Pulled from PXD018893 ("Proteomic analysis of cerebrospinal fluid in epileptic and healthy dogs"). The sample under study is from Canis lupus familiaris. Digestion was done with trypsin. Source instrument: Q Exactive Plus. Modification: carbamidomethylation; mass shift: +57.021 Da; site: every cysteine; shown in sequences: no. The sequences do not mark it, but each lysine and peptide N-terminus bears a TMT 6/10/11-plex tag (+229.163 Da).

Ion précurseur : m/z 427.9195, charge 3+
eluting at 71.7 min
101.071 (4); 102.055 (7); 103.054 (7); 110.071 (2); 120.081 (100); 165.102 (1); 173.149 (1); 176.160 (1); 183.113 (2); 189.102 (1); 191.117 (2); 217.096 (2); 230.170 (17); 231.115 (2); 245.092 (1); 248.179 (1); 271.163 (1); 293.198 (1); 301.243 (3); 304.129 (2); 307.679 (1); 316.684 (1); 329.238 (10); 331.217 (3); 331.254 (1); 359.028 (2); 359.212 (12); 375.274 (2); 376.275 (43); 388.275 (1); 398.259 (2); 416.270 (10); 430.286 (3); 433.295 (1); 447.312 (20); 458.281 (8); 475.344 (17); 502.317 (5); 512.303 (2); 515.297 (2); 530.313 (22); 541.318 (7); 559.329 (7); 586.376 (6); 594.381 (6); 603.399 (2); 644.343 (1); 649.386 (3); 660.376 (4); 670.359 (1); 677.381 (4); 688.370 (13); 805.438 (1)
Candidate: EVTEFAK
Probability correct: 99%
Other possibilities: -
Modifications: only the fixed ones
Calculated monoisotopic mass: 1280.7382 Da
Precursor error: -1.2 ppm
Intensity explained: 66%
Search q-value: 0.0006
Measured neutral mass: 1280.737 Da
Stretches of unproven order: none
Matched peaks:
120.081: immonium F
376.275: y1
447.312: y2
230.170: whole tag
688.370: b4
359.212: b1
458.281: b2
559.329: b3
102.055: immonium E
541.318: b3-H2O
594.381: y3
660.376: a4
331.217: a1
430.286: a2
670.359: b4-H2O